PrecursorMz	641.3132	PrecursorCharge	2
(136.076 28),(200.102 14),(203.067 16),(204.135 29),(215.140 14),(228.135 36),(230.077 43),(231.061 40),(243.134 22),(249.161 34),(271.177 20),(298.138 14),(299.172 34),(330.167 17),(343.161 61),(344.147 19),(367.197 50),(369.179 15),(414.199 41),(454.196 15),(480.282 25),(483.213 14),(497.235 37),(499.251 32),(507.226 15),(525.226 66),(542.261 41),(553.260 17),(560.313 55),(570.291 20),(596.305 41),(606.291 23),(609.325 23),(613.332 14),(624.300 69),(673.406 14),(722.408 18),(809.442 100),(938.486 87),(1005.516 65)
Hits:
#1 DDLESLELYGK - 99%
Elemental formula: C56H88N12O22
Precursor mass error: -1.4 ppm
Cleavages seen: 8 of 10
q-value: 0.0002
Taxon: Trichoplusia ni
Measured neutral mass: 1280.612 Da
Order taken from the database: G10-K11
Explained peaks:
136.076,imm(Y)
203.067,a(2)
204.135,y(2)
231.061,b(2)
330.167,internal LES
344.147,b(3)
367.197,y(3)
480.282,y(4)
609.325,y(5)
722.408,y(6)
809.442,y(7)
938.486,y(8)

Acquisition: The study's record names Spodoptera frugiperda and Trichoplusia ni. Recorded for this sample: strain: High Five; material: cells; extract: tryptic peptides, high pH reversed-phase prefractionated; method: MaxQuant Andromeda peak list, HCD FTMS. Proteins were proteolysed with trypsin. The software merged each recognised isotope cluster into one peak at charge 1.